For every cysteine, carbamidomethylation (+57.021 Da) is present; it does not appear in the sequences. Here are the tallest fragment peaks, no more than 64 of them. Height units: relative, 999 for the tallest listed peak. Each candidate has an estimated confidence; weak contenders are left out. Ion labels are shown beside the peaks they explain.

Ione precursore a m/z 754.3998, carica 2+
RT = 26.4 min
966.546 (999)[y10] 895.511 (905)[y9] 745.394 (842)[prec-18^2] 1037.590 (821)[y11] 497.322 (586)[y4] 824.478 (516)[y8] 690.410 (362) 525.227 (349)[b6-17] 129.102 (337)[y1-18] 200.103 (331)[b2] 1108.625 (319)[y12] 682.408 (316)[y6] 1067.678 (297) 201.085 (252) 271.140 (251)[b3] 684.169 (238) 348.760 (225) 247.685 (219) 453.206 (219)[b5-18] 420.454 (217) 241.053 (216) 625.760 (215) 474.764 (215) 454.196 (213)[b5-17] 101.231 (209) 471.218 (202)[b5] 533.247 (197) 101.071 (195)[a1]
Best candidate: QAAEAAAAAAGQPRPK (very high, 99%)
PTMs: none; Molecular formula: C63H106N22O21; Calculated mass: 1506.7903 Da; Precursor mass error: -3.5 ppm; Cleavages seen: 9 of 15; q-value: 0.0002

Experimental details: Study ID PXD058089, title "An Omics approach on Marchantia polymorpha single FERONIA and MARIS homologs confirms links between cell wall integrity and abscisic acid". The sample was obtained from Marchantia polymorpha. Experimental condition: run type: fraction series; material: thallus with rhizoids; pooled conditions: Tak-1, Tak-2, Mpfer-1, Mpmri-1; extract: strong cation exchange fractionation; fraction: SCX fraction 7. Digestion of the proteins employed trypsin. For these measurements the instrument was Q Exactive Plus and fragmentation was done by HCD.